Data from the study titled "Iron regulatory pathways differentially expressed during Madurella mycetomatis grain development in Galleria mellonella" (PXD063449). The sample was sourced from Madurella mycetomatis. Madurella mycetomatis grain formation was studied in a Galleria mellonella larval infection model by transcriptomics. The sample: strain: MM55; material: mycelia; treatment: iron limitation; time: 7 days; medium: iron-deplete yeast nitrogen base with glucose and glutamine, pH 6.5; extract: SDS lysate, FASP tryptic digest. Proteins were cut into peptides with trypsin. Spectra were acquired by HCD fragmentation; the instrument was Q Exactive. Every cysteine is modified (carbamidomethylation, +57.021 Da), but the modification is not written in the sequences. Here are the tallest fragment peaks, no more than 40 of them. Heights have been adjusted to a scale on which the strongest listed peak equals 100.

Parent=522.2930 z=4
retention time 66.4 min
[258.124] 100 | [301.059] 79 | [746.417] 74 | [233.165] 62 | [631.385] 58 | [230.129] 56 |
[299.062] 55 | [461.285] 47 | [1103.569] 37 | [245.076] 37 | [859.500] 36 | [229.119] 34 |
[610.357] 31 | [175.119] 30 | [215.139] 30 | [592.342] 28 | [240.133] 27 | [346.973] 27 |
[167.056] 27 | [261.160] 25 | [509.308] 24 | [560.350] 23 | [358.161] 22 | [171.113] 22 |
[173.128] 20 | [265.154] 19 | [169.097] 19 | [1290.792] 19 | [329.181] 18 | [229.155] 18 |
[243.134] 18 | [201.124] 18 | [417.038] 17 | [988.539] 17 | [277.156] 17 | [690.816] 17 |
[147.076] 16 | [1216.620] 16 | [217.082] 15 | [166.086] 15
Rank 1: EKAPAIIFIDELDAVGTKR
Reliability: 99%
Molecular formula: C94H156N24O29
Error: -2.0 ppm
Intensity explained: 35%
Protein match: 26S proteasome regulatory subunit 6A (MMYC01_202687, A0A175WA79)
Position in protein: 291-309
Observed mass: 2085.143 Da
Order not shown by the fragments: E1-A3, P4-I6, I7-I9, G16-K18
Fragment matches: 175.119: y1; 240.133: b2-H2O; 329.181: b3; 358.161: internal IDE; 461.285: y4; 560.350: y5; 592.342: b6-H2O; 610.357: b6; 631.385: y6; 746.417: y7; 859.500: y8; 988.539: y9; 1103.569: y10